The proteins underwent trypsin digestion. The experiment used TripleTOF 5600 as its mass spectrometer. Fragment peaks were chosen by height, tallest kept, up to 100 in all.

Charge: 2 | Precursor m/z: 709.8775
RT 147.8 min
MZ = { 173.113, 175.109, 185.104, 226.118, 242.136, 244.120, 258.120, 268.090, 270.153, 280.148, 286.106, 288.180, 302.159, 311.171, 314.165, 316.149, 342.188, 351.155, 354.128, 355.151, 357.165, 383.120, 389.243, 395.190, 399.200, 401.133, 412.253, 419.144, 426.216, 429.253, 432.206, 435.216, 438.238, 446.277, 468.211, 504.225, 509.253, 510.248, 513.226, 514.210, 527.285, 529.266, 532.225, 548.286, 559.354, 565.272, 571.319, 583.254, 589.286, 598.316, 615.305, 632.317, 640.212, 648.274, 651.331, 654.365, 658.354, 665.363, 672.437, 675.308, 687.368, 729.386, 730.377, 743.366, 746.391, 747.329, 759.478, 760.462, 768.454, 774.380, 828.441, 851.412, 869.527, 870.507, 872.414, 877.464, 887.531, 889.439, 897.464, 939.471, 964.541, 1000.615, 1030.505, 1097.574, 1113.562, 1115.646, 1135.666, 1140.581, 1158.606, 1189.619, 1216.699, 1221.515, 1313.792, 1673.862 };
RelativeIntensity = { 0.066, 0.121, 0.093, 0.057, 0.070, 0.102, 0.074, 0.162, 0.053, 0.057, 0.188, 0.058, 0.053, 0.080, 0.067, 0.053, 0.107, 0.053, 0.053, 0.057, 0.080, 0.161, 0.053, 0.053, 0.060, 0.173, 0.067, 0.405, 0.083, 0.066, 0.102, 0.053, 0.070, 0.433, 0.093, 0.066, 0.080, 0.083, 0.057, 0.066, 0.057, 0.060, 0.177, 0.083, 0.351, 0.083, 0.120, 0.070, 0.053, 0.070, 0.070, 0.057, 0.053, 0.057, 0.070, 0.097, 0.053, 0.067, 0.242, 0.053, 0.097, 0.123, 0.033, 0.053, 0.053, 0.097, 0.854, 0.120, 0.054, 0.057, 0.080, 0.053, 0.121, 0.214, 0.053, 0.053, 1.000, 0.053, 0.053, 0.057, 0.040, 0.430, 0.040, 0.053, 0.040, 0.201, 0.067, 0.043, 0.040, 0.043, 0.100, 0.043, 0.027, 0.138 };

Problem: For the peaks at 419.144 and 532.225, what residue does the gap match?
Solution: Gap of 113.081 observed, consistent with residue mass 113.084 for leucine or isoleucine (L/I).

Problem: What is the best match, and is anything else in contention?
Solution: DSTDIQSILGTIR
Conf.: 0.99

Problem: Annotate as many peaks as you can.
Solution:
887.531	y8
759.478	y7
446.277	y4
1000.615	y9
419.144	b4
559.354	y5
672.437	y6
870.507	y8-17
1115.646	y10
286.106	b3-18
532.225	b5
401.133	b4-18
869.527	y8-18
1216.699	y11
747.329	b7
429.253	y4-17
514.210	b5-18
1030.505	b10
1113.562	b11-18

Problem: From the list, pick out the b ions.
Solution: b4, b5, b7 and b10.